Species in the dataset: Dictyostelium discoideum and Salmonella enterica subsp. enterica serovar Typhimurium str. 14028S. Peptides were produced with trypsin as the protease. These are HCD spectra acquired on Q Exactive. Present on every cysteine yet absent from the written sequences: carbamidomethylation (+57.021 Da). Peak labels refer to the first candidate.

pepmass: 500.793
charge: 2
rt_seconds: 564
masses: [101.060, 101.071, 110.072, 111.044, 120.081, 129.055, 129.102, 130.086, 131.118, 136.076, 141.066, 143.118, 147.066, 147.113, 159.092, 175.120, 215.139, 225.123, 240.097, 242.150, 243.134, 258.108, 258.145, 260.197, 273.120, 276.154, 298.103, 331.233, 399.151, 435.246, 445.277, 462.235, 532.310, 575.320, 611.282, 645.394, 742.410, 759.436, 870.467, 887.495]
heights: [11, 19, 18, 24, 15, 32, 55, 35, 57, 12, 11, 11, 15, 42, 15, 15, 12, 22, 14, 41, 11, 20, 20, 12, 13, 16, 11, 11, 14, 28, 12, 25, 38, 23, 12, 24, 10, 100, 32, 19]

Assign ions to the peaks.
- y1, 147.113
- y2, 260.197
- y3, 331.233
- y4, 445.277
- y5, 532.310
- y6, 645.394
- y7, 759.436
- y8, 887.495
- b2, 242.150
- y1-H2O, 129.102
- y1-NH3, 130.086
- y5-NH3++, 258.145
- y7-NH3, 742.410
- y8-NH3, 870.467
- y8-H2O++, 435.246
- b2-NH3, 225.123
- int(SNA), 273.120
- Imm-Q, 101.071

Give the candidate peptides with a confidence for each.
- IQNLSNALK | 99%